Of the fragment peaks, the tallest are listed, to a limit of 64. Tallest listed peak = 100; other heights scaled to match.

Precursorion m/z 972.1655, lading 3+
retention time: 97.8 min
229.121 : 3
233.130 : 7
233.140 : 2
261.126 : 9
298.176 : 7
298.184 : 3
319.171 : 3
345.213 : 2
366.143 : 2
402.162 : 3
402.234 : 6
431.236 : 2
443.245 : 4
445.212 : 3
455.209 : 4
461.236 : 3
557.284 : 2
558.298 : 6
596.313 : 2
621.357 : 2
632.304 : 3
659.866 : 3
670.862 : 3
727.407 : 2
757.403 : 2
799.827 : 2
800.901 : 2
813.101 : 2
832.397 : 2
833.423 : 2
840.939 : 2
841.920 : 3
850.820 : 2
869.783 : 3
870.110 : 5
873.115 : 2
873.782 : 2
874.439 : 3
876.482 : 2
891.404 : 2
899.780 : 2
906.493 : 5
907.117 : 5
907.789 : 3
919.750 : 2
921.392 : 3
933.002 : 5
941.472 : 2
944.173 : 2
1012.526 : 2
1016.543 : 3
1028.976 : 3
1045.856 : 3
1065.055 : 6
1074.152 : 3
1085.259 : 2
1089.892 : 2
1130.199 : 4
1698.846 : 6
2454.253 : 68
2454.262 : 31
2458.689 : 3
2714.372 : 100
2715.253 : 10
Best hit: SLPYPDLETFAIDLSHVLAMIADGPTK (confidence 0.90)
Modified residues: none
Monoisotopic mass: 2913.4834 Da
Intensity explained: 43%
Precursor neutral mass: 2913.475 Da
Labelled peaks:
b3	298.176
y3	345.213
y4	402.234
b4	461.236
b5	558.298
y16++	840.939
y24+++	873.115
y17++	876.482
y10	1016.543
y20++	1065.055
y23	2454.262
y25	2714.372

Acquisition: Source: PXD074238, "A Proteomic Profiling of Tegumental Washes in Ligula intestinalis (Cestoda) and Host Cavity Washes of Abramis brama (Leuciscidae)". The study characterises the host–parasite interface between Ligula intestinalis plerocercoids and their fish host, the common bream. Proteomes of tegumental washes from the parasite surface and of body cavity washes from infected and uninfected bream were compared, with each sample run in duplicate. The sample: extract: PBS wash with protease inhibitors. Protein cleavage by trypsin. Instrument: timsTOF Pro.